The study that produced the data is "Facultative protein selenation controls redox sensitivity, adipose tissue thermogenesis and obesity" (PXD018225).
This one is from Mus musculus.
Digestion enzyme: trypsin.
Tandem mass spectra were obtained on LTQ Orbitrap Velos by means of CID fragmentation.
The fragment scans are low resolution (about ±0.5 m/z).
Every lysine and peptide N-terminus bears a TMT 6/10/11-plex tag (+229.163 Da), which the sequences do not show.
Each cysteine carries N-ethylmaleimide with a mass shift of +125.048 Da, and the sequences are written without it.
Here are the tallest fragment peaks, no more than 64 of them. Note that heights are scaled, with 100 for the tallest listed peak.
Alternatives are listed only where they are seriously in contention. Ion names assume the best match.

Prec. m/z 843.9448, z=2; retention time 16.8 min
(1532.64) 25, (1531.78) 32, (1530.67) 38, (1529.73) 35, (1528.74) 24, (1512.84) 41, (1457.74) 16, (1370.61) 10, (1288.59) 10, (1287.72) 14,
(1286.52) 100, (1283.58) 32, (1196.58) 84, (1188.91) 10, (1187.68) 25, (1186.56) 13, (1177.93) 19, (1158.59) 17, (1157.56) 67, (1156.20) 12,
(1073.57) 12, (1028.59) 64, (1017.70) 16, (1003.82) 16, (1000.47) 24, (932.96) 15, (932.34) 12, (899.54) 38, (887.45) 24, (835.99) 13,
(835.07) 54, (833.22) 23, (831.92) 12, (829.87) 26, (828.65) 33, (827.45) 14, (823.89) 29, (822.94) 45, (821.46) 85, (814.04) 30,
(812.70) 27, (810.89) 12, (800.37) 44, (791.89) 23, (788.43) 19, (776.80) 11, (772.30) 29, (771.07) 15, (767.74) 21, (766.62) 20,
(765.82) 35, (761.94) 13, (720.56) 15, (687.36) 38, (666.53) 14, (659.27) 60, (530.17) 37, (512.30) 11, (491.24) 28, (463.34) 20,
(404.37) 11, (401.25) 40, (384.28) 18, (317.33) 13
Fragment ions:
| m/z | ion |
|---|---|
| 401.25 | y3 |
| 463.34 | a3 |
| 491.24 | b3 |
| 512.30 | y4-H2O |
| 530.17 | y4 |
| 659.27 | y5 |
| 687.36 | b5 |
| 788.43 | y6 |
| 800.37 | b6 |
| 835.07 | parent-H2O^2 |
| 887.45 | y7 |
| 899.54 | b7 |
| 1000.47 | y8 |
| 1028.59 | b8 |
| 1157.56 | b9 |
| 1158.59 | b9 M+1 |
| 1196.58 | y10 |
| 1283.58 | y11 |
| 1286.52 | b10 |
| 1287.72 | b10 M+1 |
| 1370.61 | y12 |
| 1512.84 | b12 |
Suggested sequence: SSSPVLVEEEPER
Assignment confidence: confident
Could also be: none
Precursor mass error: +4.5 ppm
Backbone bonds with an ion: 10 of 12
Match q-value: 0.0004
Species: Mus musculus
Order taken from the database: P4-V5, P11-E12